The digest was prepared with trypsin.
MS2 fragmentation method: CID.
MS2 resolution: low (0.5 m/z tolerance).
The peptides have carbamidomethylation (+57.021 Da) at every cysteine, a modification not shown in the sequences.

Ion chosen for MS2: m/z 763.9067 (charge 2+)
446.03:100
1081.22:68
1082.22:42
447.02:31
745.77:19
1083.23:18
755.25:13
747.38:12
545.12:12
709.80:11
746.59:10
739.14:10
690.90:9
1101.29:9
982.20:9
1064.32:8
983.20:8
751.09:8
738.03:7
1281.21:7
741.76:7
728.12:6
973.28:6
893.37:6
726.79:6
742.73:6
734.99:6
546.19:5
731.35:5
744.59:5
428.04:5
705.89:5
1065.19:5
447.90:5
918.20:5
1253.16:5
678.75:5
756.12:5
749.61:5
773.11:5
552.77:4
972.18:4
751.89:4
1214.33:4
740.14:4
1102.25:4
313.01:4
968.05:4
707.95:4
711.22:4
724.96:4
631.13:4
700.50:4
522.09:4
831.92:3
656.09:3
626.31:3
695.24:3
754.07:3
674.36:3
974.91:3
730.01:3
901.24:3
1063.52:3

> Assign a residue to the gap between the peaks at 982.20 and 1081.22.
The gap is 99.02, which matches valine (V), residue mass 99.07.

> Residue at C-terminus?
Lysine, i.e. K.

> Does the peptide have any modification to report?
No modification to report.

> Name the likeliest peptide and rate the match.
VNVIEAQDLVPSDK
Posterior probability: 99%

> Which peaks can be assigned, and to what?
446.03 y(4), 545.12 y(5), 773.11 y(7), 901.24 y(8), 1101.29 y(10), 1214.33 y(11), 313.01 b(3), 982.20 b(9), 1081.22 b(10), 428.04 y(4)-H2O, 1064.32 b(10)-NH3, 447.02 y(4) 13C, 546.19 y(5) 13C, 1065.19 b(10)-NH3 13C, 1082.22 b(10) 13C, 1102.25 y(10) 13C

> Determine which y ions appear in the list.
y4, y5, y7, y8, y10 and y11.

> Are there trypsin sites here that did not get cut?
None.

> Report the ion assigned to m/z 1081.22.
What appears at m/z 1081.22 is b(10), namely the first 10 residues (VNVIEAQDLV), charge 1+.